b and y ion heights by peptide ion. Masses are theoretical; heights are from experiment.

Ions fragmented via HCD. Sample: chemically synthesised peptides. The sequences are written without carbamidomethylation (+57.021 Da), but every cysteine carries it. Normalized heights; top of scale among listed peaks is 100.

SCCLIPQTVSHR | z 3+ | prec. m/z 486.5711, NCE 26
175.119; 6% (y1)
200.109; 1% (y3(2+))
248.070; 27% (b2)
249.643; 4% (y4(2+))
300.167; 3% (y5(2+))
312.178; 3% (y2)
364.196; 1% (y6(2+))
399.210; 26% (y3)
408.101; 17% (b3)
412.722; 100% (y7(2+))
469.264; 13% (y8(2+))
498.278; 19% (y4)
521.185; 29% (b4)
525.806; 5% (y9(2+))
599.326; 47% (y5)
605.822; 30% (y10(2+))
634.269; 19% (b5)
727.385; 13% (y6)
731.321; 3% (b6)
824.437; 81% (y7)
937.521; 6% (y8)
960.428; 1% (b8)

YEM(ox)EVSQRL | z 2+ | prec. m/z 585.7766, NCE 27
132.102; 1% (y1)
288.203; 10% (y2)
293.113; 46% (b2)
416.262; 12% (y3)
439.724; 49% (y7(2+))
440.149; 21% (b3)
503.294; 100% (y4)
504.245; 8% (y8(2+))
520.229; 14% (b8(2+))
569.191; 22% (b4)
602.362; 44% (y5)
668.260; 12% (b5)
731.405; 51% (y6)
755.292; 2% (b6)
878.440; 68% (y7)
883.350; 1% (b7)
1007.483; 10% (y8)
1039.451; 1% (b8)

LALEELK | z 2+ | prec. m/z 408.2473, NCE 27
147.113; 5% (y1)
185.128; 40% (b2)
260.197; 13% (y2)
298.213; 2% (b3)
316.187; 6% (y5(2+))
351.705; 1% (y6(2+))
389.239; 7% (y3)
427.255; 1% (b4)
518.282; 19% (y4)
556.298; 3% (b5)
631.366; 100% (y5)
702.403; 80% (y6)

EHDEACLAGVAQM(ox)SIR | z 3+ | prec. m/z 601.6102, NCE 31
175.119; 16% (y1)
267.109; 7% (b2)
325.668; 5% (y5(2+))
361.187; 16% (y6(2+))
371.627; 13% (b6(2+))
375.235; 14% (y3)
410.721; 5% (y7(2+))
428.169; 18% (b7(2+))
463.687; 6% (b8(2+))
511.178; 5% (b4)
522.270; 24% (y4)
582.215; 13% (b5)
650.329; 37% (y5)
721.366; 100% (y6)
742.246; 68% (b6)
820.435; 12% (y7)
855.330; 28% (b7)
877.456; 64% (y8)
926.367; 13% (b8)
948.493; 17% (y9)
983.389; 70% (b9)

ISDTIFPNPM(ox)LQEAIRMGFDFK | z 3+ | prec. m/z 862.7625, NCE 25
147.113; 3% (y1)
201.123; 11% (b2)
294.181; 11% (y2)
316.150; 6% (b3)
417.198; 26% (b4)
530.282; 13% (b5)
677.350; 8% (b6)
849.921; 6% (y14(2+))
906.942; 3% (y15(2+))
955.469; 100% (y16(2+))
1029.003; 84% (y17(2+))
1085.545; 14% (y18(2+))
1136.069; 8% (y19(2+))
1193.582; 11% (y20(2+))
1237.098; 8% (y21(2+))

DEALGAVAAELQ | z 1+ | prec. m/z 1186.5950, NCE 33
147.076; 2% (y1)
245.077; 21% (b2)
260.160; 3% (y2)
316.114; 69% (b3)
389.203; 1% (y3)
429.198; 20% (b4)
486.219; 26% (b5)
557.257; 100% (b6)
656.325; 47% (b7)
727.362; 35% (b8)
798.399; 21% (b9)
927.442; 13% (b10)
1040.526; 1% (b11)

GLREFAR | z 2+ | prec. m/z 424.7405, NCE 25
171.113; 27% (b2)
175.119; 99% (y1)
246.156; 13% (y2)
327.214; 20% (b3)
337.685; 2% (b6(2+))
339.688; 12% (y5(2+))
393.224; 46% (y3)
396.230; 9% (y6(2+))
456.257; 27% (b4)
522.267; 65% (y4)
603.325; 24% (b5)
674.362; 100% (b6)

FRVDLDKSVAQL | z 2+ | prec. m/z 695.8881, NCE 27
132.102; 1% (y1)
260.160; 40% (y2)
304.177; 9% (b2)
331.198; 23% (y3)
403.245; 4% (b3)
430.266; 5% (y4)
437.743; 3% (b7(2+))
481.259; 10% (b8(2+))
517.298; 13% (y5)
518.272; 27% (b4)
530.793; 14% (b9(2+))
566.311; 21% (b10(2+))
630.341; 100% (b11(2+))
631.356; 22% (b5)
645.393; 14% (y6)
746.383; 50% (b6)
760.420; 4% (y7)
873.504; 11% (y8)
874.478; 36% (b7)
961.510; 12% (b8)
988.531; 2% (y9)
1060.579; 51% (b9)
1087.599; 5% (y10)
1131.616; 62% (b10)
1259.674; 2% (b11)